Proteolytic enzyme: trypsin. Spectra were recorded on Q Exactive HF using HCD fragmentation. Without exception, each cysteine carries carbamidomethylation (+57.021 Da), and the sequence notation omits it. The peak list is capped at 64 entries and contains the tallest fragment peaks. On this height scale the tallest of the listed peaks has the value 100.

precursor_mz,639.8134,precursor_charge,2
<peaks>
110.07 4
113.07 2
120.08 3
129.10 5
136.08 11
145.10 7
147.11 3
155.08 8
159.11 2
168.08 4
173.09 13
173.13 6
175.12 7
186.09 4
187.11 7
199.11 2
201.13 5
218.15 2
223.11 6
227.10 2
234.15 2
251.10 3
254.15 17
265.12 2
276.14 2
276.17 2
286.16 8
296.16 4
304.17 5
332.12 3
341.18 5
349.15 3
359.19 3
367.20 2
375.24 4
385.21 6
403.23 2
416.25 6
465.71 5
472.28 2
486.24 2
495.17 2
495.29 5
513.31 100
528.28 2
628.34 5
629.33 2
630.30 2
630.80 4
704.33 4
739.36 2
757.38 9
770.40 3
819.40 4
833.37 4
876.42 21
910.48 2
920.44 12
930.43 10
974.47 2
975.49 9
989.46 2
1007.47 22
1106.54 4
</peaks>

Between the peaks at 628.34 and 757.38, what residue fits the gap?
The gap equals 129.04 and corresponds to glutamate (E), which has a residue mass of 129.04.

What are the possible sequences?
ATVSYEDPPTAK
Confidence: near certain, 99%
Could also be: none found

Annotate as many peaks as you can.
129.10 -> y1-H2O; 136.08 -> immonium Y; 145.10 -> a2; 147.11 -> y1; 155.08 -> b2-H2O; 159.11 -> internal-VS-CO; 173.09 -> b2; 187.11 -> internal-VS; 199.11 -> internal-PT; 201.13 -> y2-NH3; 218.15 -> y2; 223.11 -> internal-SY-CO; 251.10 -> internal-SY; 254.15 -> b3-H2O; 296.16 -> internal-PPT; 341.18 -> b4-H2O; 359.19 -> b4; 367.20 -> internal-PPTA; 416.25 -> y4; 495.17 -> internal-SYED; 495.29 -> y5-H2O; 513.31 -> y5; 628.34 -> y6; 739.36 -> y7-H2O; 757.38 -> y7; 920.44 -> y8; 989.46 -> y9-H2O; 1007.47 -> y9; 1106.54 -> y10

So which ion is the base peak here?
The peak at m/z 513.31 is y5: the last 5 residues (PPTAK), charge 1+.

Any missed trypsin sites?
No missed cleavages.